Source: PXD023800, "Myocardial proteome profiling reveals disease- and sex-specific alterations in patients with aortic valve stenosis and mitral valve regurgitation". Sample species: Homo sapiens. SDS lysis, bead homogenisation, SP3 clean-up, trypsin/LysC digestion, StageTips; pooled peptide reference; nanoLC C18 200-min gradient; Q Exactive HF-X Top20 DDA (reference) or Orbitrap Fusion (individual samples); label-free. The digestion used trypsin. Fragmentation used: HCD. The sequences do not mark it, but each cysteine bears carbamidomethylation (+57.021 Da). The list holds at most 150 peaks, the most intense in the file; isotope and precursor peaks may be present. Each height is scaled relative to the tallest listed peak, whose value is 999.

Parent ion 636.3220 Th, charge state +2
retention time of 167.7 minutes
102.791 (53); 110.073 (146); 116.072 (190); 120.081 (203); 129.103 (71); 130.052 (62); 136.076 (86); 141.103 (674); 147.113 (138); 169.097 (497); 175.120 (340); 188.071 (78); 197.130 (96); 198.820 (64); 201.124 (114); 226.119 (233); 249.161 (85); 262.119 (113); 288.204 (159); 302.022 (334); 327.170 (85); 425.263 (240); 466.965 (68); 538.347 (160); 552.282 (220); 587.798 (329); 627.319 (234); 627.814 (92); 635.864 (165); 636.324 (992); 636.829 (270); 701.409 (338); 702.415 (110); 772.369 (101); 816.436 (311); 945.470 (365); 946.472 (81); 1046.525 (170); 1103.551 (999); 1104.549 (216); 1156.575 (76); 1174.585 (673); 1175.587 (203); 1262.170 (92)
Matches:
  PAGTEDYIHIR	99%
Elemental formula: C56H86N16O18
Theoretical neutral mass: 1270.6306 Da
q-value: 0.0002
Observed mass: 1270.629 Da
Identified fragments:
110.073	immonium H
136.076	immonium Y
141.103	a2
169.097	b2
175.120	y1
226.119	b3
288.204	y2
327.170	b4
425.263	y3
538.347	y4
552.282	y9 2+
587.798	y10 2+
627.319	precursor-H2O 2+
636.324	precursor 2+
636.829	precursor 2+ 13C
701.409	y5
702.415	y5 13C
816.436	y6
945.470	y7
946.472	y7 13C
1046.525	y8
1103.551	y9
1104.549	y9 13C
1156.575	y10-H2O
1174.585	y10
1175.587	y10 13C